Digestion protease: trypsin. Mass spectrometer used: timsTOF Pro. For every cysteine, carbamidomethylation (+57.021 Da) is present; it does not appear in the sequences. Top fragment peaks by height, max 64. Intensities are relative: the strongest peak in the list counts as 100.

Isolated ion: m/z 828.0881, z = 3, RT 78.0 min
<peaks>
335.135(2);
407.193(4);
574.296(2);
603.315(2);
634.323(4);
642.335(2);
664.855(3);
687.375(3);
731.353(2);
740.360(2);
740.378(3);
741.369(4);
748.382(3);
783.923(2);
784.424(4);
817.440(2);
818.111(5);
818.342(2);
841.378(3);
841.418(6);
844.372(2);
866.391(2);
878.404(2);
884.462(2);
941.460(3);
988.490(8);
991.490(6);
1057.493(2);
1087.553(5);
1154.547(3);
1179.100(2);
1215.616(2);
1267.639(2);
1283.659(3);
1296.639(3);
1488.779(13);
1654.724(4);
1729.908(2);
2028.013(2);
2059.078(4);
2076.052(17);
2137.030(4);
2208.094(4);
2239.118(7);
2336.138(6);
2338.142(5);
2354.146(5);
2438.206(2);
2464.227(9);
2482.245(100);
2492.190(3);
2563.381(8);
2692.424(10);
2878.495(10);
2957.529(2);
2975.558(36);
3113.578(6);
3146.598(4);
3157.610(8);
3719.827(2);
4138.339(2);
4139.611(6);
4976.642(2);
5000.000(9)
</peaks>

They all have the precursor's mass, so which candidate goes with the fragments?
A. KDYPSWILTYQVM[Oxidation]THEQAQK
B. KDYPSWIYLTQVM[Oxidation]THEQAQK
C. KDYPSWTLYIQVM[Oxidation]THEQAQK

Candidate C, KDYPSWTLYIQVM[Oxidation]THEQAQK. Matched b and y ion counts: 11 for A, 11 for B and 14 for C.

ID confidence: 90%
Assignments: y5 603.315, y6 740.360, y7 841.418, y17 2076.052, y18 2239.118, y19 2354.146, b3 407.193, b7 878.404, b8 991.490, b9 1154.547, b10 1267.639, b10²⁺ 634.323, b17 2137.030, b19 2336.138